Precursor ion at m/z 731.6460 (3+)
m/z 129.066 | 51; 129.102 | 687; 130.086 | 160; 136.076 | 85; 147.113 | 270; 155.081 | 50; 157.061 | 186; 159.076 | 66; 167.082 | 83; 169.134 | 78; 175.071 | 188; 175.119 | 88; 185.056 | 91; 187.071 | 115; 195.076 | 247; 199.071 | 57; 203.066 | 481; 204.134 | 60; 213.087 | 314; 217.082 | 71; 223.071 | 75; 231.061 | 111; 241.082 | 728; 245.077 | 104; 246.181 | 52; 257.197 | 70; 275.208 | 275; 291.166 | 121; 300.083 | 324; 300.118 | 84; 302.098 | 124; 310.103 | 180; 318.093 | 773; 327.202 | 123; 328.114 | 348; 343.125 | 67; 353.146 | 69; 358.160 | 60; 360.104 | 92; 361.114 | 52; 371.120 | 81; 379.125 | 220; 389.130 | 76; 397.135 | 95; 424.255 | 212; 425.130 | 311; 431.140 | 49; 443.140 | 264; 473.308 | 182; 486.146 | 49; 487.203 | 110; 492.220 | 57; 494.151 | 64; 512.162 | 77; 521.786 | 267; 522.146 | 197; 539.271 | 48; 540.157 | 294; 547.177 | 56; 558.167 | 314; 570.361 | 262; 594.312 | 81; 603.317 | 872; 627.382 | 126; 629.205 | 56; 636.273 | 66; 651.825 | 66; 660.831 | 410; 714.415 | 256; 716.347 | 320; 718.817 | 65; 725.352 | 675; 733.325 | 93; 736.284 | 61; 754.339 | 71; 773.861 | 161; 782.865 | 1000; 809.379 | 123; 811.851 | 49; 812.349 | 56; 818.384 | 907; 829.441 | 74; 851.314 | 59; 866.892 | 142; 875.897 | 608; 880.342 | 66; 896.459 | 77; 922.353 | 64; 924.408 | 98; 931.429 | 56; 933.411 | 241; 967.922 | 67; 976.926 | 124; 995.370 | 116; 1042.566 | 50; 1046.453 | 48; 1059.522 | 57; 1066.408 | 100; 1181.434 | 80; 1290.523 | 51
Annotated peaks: 147.113: y1 | 275.208: y2 | 473.308: y4 | 570.361: y5 | 627.382: y6 | 714.415: y7 | 829.441: y8 | 1042.566: y10 | 521.786: y10²⁺ | 603.317: y11²⁺ | 660.831: y12²⁺ | 725.352: y13²⁺ | 782.865: y14²⁺ | 818.384: y15²⁺ | 875.897: y16²⁺ | 933.411: y17²⁺ | 976.926: y18²⁺ | 241.082: b2 | 328.114: b3 | 443.140: b4 | 558.167: b5 | 629.205: b6 | 129.102: y1-H2O | 130.086: y1-NH3 | 257.197: y2-H2O | 594.312: y11-H2O²⁺ | 651.825: y12-H2O²⁺ | 716.347: y13-H2O²⁺ | 773.861: y14-H2O²⁺ | 809.379: y15-H2O²⁺ | 866.892: y16-H2O²⁺ | 924.408: y17-H2O²⁺ | 967.922: y18-H2O²⁺ | 223.071: b2-H2O | 310.103: b3-H2O | 425.130: b4-H2O | 540.157: b5-H2O | 213.087: a2 | 300.118: a3 | 155.081: int(GP) | 159.076: int(DA-CO) | 175.071: int(SD-CO) | 185.056: int(SD-H2O) | 187.071: int(DA) | 199.071: int(ES-H2O) | 203.066: int(SD) | 217.082: int(ES) | 231.061: int(DD) | 245.077: int(DE) | 300.083: int(SDD-H2O) | 302.098: int(DDA) | 318.093: int(SDD) | 327.202: int(PTK) | 360.104: int(DED) | 389.130: int(SDDA) | 424.255: int(PPTK) | 431.140: int(DADE) | 492.220: int(DYGR) | 136.076: imm Y
Assignment: [-17.0265]-QESDDADEDYGRDSGPPTKK [99%]
PTMs: cyclisation to pyroglutamate on the N-terminus; Chemical formula: C89H133N25O40; Calculated monoisotopic mass: 2191.9142 Da; Error: +0.9 ppm; Intensity explained: 81%; From protein: Nuclear ubiquitous casein and cyclin-dependent kinase substrate 1 (NUCKS1, Q9H1E3); Protein's organism: Homo sapiens

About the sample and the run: Sampled organism(s): Homo sapiens. For these spectra the fragmentation method was HCD.